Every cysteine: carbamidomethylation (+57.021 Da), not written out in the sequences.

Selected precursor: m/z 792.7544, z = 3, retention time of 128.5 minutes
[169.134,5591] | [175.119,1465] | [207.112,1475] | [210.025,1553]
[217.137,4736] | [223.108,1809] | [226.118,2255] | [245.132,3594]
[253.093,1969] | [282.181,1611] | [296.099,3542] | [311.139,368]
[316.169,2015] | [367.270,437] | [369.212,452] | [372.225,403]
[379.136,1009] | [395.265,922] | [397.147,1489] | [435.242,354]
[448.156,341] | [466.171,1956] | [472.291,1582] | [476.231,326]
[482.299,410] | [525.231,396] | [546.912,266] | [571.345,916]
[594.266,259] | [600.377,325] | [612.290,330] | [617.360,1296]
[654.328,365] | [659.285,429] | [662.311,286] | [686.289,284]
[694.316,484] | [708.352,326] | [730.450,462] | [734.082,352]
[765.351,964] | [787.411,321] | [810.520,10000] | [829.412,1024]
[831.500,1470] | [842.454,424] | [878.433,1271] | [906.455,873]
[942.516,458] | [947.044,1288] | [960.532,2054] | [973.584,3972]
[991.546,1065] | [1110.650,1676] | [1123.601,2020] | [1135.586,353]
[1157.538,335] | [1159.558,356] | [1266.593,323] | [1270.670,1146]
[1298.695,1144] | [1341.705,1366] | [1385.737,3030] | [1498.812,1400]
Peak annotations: 175.119 y1, 282.181 int. PLA, 296.099 b2, 369.212 int. SPLA, 379.136 b3-H2O, 395.265 int. PLAL, 397.147 b3, 466.171 b4-H2O, 600.377 y5, 694.316 b6, 765.351 b7, 810.520 y7, 878.433 b8, 947.044 y17++, 973.584 y8, 1110.650 y9, 1135.586 b11, 1298.695 y11, 1385.737 y12, 1498.812 y13
Assignment: [Carbamyl]-DHTSPLALISGMHYPLAQLIR 0.75; or none of these 0.25
Observed mass: 2375.241 Da

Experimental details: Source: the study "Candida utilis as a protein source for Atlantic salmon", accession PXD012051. Sample source (organism): Salmo salar. Sample details: material: blood plasma. Digestion enzyme: trypsin. Data were collected on Q Exactive.